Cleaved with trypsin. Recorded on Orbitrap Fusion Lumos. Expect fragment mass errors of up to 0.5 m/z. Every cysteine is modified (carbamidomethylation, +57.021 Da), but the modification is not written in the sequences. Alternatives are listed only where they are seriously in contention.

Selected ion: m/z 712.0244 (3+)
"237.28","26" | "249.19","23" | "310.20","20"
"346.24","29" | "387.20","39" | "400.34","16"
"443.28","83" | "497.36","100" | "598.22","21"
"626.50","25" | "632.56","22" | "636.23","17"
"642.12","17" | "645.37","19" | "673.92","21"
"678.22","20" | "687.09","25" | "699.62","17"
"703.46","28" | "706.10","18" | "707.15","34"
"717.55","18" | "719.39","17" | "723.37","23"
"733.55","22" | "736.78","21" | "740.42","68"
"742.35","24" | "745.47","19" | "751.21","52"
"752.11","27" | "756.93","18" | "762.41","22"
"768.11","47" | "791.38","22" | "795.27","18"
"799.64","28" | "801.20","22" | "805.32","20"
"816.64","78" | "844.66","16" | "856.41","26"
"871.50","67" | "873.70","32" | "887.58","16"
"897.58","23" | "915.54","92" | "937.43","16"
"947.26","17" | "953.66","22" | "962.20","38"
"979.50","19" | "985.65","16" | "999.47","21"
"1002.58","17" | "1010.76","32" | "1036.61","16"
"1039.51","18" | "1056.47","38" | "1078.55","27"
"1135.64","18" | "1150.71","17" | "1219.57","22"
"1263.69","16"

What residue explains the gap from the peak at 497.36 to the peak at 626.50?
Gap: 129.14 | Match: glutamate (E) | Residue mass: 129.04

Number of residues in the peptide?
Length: 20 residues.

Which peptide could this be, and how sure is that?
DTTSKVALVYGQMNEPPGAR (very high, 99%)

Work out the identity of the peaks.
249.19 y_5^2 | 387.20 b_4-H2O | 400.34 y_4 | 497.36 y_5 | 626.50 y_6 | 632.56 b_12^2 | 703.46 b_7 | 706.10 p-H2O^3 | 723.37 y_7-NH3 | 740.42 y_7 | 816.64 b_8 | 871.50 y_8 | 887.58 a_9 | 897.58 b_9-H2O | 915.54 b_9 | 999.47 y_9 | 1039.51 y_10-NH3 | 1056.47 y_10 | 1078.55 b_10 | 1135.64 b_11 | 1219.57 y_11 | 1263.69 b_12

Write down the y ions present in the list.
y4, y5, y6, y7, y8, y9, y10 and y11.

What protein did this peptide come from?
ATP synthase subunit beta (ATP5F1B, A0A6J0SV67), residues 263 to 282.